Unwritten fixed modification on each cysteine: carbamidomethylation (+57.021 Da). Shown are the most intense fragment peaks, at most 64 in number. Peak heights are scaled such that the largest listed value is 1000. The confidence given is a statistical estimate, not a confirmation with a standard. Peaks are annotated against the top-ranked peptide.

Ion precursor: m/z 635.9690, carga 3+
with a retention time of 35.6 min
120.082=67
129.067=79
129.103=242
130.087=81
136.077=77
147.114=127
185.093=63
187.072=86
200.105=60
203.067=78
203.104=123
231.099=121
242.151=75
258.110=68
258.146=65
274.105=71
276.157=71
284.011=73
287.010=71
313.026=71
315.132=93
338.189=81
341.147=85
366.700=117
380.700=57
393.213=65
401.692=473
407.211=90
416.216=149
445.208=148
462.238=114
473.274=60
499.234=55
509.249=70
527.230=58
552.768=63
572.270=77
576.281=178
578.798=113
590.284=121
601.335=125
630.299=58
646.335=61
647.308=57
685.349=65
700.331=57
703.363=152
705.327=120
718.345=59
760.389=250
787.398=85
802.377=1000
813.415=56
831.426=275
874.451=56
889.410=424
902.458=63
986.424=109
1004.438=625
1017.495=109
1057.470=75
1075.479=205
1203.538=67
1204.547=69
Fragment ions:
129.067: int. GA
129.103: y1-H2O
130.087: y1-NH3
147.114: y1
185.093: int. SP
187.072: int. AD
200.105: int. GAA
203.067: int. DS
203.104: a2
231.099: b2
242.151: int. IGA
258.110: int. AAD
258.146: y2-H2O
274.105: int. ADS
276.157: y2
315.132: int. GAAD
341.147: int. PEN
380.700: b8^2
401.692: y6^2
407.211: b9-H2O^2
416.216: b9^2
445.208: y7^2
462.238: y3
509.249: b11^2
527.230: int. PENW
552.768: b12^2
572.270: b6-H2O
576.281: y4
590.284: b6
630.299: parent-NH3^3
685.349: b7-H2O
703.363: b7
705.327: y5
760.389: b8
802.377: y6
813.415: b9-H2O
831.426: b9
889.410: y7
902.458: b10
986.424: y8-H2O
1004.438: y8
1017.495: b11
1057.470: y9-H2O
1075.479: y9
1203.538: y11
1204.547: y11 iso1
Candidate: TEKSGSIGAADSPENWEK (99%)
Modifications: none; Formula: C80H124N22O32; Calculated mass: 1904.8752 Da; Backbone bonds with an ion: 13 of 17; Protein match: Abasic site processing protein HMCES (HMCES, Q96FZ2); Location: 149-166; Taxon: Homo sapiens

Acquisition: The sample was obtained from Homo sapiens. Proteolytic enzyme: trypsin. For these spectra the fragmentation method was HCD.